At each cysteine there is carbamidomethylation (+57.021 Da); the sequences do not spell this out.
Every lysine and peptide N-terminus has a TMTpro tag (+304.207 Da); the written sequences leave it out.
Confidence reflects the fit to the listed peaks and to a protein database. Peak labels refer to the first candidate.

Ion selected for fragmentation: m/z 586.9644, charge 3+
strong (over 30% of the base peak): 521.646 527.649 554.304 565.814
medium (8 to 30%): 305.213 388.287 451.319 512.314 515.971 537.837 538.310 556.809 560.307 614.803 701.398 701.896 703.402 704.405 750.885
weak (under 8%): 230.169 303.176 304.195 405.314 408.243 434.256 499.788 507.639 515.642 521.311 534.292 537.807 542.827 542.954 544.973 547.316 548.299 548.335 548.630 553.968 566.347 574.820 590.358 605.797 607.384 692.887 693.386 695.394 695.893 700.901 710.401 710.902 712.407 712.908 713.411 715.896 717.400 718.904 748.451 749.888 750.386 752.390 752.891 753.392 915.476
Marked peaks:
305.21	whole tag
408.24	b4-H3PO4(2+)
434.26	b1
451.32	y1
548.34	y2-H2O
554.30	precursor-H3PO4(3+)
566.35	y2
590.36	b2
605.80	b7-H3PO4(2+)
748.45	y4-H3PO4
First choice: ERS[+79.9663]RS[+79.9663]IDK (99%)
Mods: phosphorylation on S3 and phosphorylation on S5; Theoretical neutral mass: 1757.8724 Da; Matched intensity: 19%; Bond coverage: 4 of 7; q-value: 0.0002; Organism: Homo sapiens; Neutral mass: 1757.871 Da; Order not fixed by the main ion series: S3-I6

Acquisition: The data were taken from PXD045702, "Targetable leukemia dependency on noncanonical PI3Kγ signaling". In terms of species, the sample is from Homo sapiens. Cleaved with trypsin. How were the spectra acquired? On Orbitrap Fusion Lumos, using HCD.